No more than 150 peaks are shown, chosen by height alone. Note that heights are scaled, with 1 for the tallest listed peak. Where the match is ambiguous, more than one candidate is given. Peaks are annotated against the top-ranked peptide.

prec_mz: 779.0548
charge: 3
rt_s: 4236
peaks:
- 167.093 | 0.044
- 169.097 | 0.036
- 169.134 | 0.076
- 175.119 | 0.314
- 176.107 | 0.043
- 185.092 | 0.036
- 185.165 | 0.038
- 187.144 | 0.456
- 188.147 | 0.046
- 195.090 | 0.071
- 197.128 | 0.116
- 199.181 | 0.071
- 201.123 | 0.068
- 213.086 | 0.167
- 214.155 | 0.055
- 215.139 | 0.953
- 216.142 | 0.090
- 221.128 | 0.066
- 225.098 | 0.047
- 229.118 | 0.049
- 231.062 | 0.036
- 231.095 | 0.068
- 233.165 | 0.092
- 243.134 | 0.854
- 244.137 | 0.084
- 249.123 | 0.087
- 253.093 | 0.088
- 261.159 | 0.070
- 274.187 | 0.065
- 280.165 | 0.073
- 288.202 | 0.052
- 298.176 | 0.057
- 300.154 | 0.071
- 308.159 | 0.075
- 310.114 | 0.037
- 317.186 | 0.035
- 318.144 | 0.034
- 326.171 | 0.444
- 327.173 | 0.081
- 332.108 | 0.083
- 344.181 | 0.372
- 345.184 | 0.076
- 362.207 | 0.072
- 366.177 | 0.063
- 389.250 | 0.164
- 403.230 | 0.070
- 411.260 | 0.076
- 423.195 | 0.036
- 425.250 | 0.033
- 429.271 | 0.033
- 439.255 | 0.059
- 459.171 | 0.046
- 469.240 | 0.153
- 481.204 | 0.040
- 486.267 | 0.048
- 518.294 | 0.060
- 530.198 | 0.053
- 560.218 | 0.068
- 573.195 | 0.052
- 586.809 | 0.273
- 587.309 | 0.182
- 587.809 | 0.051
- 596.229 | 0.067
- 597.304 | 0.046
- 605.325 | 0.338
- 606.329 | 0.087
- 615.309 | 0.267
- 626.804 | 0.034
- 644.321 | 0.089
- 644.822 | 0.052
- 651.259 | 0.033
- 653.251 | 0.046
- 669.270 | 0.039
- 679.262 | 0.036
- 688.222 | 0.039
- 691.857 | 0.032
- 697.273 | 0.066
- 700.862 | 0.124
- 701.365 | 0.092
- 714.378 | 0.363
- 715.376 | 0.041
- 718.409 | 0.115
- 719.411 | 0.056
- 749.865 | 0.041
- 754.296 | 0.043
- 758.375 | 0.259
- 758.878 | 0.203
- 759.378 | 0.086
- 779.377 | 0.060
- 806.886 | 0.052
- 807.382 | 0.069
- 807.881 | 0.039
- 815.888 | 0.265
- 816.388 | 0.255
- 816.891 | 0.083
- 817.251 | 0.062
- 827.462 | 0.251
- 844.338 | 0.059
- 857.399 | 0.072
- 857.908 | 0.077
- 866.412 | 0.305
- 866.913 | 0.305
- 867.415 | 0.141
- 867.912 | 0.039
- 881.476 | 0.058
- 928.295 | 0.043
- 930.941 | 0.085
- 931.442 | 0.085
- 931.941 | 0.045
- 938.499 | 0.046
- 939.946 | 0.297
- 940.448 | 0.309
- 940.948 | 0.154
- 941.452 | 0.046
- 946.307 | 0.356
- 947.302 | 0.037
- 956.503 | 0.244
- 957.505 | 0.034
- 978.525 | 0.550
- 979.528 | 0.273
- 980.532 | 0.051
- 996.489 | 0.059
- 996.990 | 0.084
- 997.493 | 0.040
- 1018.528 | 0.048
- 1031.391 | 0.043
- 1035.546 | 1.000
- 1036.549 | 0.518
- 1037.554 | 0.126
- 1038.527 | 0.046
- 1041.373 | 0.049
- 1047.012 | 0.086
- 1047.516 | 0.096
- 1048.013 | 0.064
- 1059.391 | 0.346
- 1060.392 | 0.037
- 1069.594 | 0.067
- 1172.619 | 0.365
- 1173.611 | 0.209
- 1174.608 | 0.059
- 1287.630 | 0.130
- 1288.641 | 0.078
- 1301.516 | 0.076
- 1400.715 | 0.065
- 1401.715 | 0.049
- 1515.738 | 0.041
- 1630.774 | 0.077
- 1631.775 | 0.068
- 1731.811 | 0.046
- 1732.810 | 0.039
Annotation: y1 +R = 175.12, y2 +L = 288.20, y3 +T = 389.25, y4 +E = 518.29, y5 +S = 605.33, y6 +I = 718.41, y7 +Y = 881.48, y8 +P = 978.53, y9 +G = 1035.55, y10(2+) +H = 586.81, y11 +D = 1287.63, y11(2+) = 644.32, y12 +L = 1400.72, y12(2+) = 700.86, y13 +D = 1515.74, y13(2+) = 758.38, y14 +N[+0.9840] = 1630.77, y14(2+) = 815.89, y15 +T = 1731.81, y15(2+) = 866.41, y16(2+) +F = 939.95, y17(2+) +L = 996.49, y18(2+) +T = 1047.01, b2 +IE = 243.13, b3 +T = 344.18, y9-17 = 1018.53, y12-18(2+) = 691.86, y13-17(2+) = 749.87, y14-18(2+) = 806.89, y14-17(2+) = 807.38, y16-18(2+) = 930.94, b3-18 = 326.17, b4-18 = 439.26, b15-17(2+) = 857.40, a2 = 215.14, int. IS = 201.12, int. ET-18 = 213.09, int. FT-28 = 221.13, int. DH-28 = 225.10, int. DL = 229.12, int. N[+0.9840]D = 231.06, int. ET = 231.10, int. LF-28 = 233.17, int. FT = 249.12, int. DH = 253.09, int. LF = 261.16, int. DHG = 310.11, int. GPY = 318.14, int. TN[+0.9840]D = 332.11, int. TLF = 362.21, int. LDH = 366.18, int. LDHG = 423.20, int. N[+0.9840]DLD = 459.17, int. DLDH = 481.20, a2 isotope = 216.14, b2 isotope = 244.14, b3-18 isotope = 327.17, b3 isotope = 345.18, y10(2+) isotope = 587.31, y10(2+) 2nd isotope = 587.81, y5 isotope = 606.33, y11(2+) isotope = 644.82, y12(2+) isotope = 701.37, y6 isotope = 719.41, y13(2+) isotope = 758.88, y13(2+) 2nd isotope = 759.38, y14-17(2+) isotope = 807.88, y14(2+) isotope = 816.39, y14(2+) 2nd isotope = 816.89, b15-17(2+) isotope = 857.91, y15(2+) isotope = 866.91, y15(2+) 2nd isotope = 867.42, y15(2+) 3rd isotope = 867.91, y16-18(2+) isotope = 931.44, y16-18(2+) 2nd isotope = 931.94, y16(2+) isotope = 940.45, y16(2+) 2nd isotope = 940.95, y16(2+) 3rd isotope = 941.45, y8 isotope = 979.53, y8 2nd isotope = 980.53, y17(2+) isotope = 996.99, y17(2+) 2nd isotope = 997.49, y9 isotope = 1036.55, y9 2nd isotope = 1037.55, y18(2+) isotope = 1047.52, y18(2+) 2nd isotope = 1048.01, y11 isotope = 1288.64, y12 isotope = 1401.72, y14 isotope = 1631.78, y15 isotope = 1732.81
Shortlist:
* IETLFTN[+0.9840]DLDHGPYISETLR (99%)
Molecular formula: C104H159N25O36
Monoisotopic mass: 2334.1380 Da
Intensity explained: 70%
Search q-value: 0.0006
Protein's organism: Escherichia coli
Neutral mass: 2334.143 Da

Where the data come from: Organism of origin: Escherichia coli. Peptides were generated by digestion with trypsin. Acquisition: HCD on Q Exactive.